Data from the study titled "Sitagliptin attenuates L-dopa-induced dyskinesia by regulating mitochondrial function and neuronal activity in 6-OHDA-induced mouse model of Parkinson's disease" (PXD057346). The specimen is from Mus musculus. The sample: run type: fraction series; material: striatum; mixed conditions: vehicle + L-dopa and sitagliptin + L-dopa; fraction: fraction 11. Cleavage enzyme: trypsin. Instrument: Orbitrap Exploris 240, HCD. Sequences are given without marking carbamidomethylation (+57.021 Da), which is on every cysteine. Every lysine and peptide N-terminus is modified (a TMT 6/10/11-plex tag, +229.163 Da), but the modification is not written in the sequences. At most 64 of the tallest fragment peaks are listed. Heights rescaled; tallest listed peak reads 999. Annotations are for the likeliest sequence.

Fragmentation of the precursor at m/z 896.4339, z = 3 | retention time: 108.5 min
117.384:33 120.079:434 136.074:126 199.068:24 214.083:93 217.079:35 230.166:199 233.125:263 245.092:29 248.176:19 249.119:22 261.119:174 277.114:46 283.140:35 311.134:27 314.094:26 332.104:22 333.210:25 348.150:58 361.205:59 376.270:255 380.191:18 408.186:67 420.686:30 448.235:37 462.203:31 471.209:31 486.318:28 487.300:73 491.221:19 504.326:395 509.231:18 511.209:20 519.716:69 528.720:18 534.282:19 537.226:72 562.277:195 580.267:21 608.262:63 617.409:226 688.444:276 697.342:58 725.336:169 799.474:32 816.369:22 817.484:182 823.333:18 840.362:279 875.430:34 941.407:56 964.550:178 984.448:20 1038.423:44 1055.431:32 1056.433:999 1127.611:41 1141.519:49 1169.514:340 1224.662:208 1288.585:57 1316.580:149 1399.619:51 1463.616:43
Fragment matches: 120.079 [imm. F], 136.074 [imm. Y], 199.068 [int. DT-H2O], 217.079 [int. DT], 230.166 [intact tag], 233.125 [int. PY-CO], 245.092 [int. M[Oxidation]P], 249.119 [int. FE-CO], 261.119 [int. PY], 277.114 [int. FE], 283.140 [int. YF-CO], 311.134 [int. YF], 314.094 [int. DTD-H2O], 332.104 [int. DTD], 333.210 [a1], 348.150 [int. FEA], 361.205 [b1], 376.270 [y1], 408.186 [int. LFM[Oxidation]], 448.235 [b2], 486.318 [y2-H2O], 487.300 [y2-NH3], 504.326 [y2], 511.209 [int. YFEA], 534.282 [a3], 537.226 [int. PYFE], 562.277 [b3], 608.262 [int. PYFEA], 617.409 [y3], 688.444 [y4], 697.342 [a4], 725.336 [b4], 799.474 [y5-H2O], 817.484 [y5], 823.333 [b5-NH3], 840.362 [b5], 941.407 [b6], 964.550 [y6], 1038.423 [b7-H2O], 1056.433 [b7], 1127.611 [y7], 1141.519 [a8], 1169.514 [b8], 1224.662 [y8], 1288.585 [a9], 1316.580 [b9], 1399.619 [b10-CH4SO], 1463.616 [b10]
Candidate: MSNYDTDLFM[Oxidation]PYFEAIQK
Est. probability: 99%
Chemical formula: C117[13C]8H185N23[15N]2O36S2 | Error: -9.9 ppm | Explained intensity: 92% | Bond coverage: 17 of 17 | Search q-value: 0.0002 | Protein match: Alanine--tRNA ligase, cytoplasmic (Aars1, Q8BGQ7) | Position in protein: 255-272 | Protein's organism: Mus musculus | Precursor neutral mass: 2686.280 Da | Stretches of unproven order: none